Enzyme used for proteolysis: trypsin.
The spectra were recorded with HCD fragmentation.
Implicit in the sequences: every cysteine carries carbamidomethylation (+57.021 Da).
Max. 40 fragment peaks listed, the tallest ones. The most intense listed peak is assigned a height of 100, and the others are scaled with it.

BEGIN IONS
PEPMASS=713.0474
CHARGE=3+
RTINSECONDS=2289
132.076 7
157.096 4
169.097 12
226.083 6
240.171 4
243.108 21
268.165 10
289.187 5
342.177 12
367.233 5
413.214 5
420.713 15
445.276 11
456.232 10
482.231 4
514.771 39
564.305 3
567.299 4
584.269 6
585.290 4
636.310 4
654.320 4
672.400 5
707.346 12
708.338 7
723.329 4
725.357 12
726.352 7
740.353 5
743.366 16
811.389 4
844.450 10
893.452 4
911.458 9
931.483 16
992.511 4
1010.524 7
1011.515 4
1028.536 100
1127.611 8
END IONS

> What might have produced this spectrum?
1. NQVATASAPAVVPSGDNIGVAAK (99%)

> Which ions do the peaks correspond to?
289.187 [y3] | 445.276 [y5] | 672.400 [y7] | 844.450 [y9] | 931.483 [y10] | 1028.536 [y11] | 514.771 [y11 2+] | 1127.611 [y12] | 564.305 [y12 2+] | 243.108 [b2] | 342.177 [b3] | 413.214 [b4] | 743.366 [b8] | 911.458 [b10] | 1010.524 [b11] | 1011.515 [y11-NH3] | 226.083 [b2-NH3] | 654.320 [b7-H2O] | 725.357 [b8-H2O] | 893.452 [b10-H2O] | 992.511 [b11-H2O] | 157.096 [int(GV)] | 169.097 [int(AP)] | 268.165 [int(PAV)] | 367.233 [int(PAVV)] | 584.269 [int(PSGDNI)]

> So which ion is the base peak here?
The ion y11 gives the peak at m/z 1028.536; it corresponds to the last 11 residues (PSGDNIGVAAK), charge 1+.

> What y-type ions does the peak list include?
y3, y5, y7, y9, y10, y11 and y12.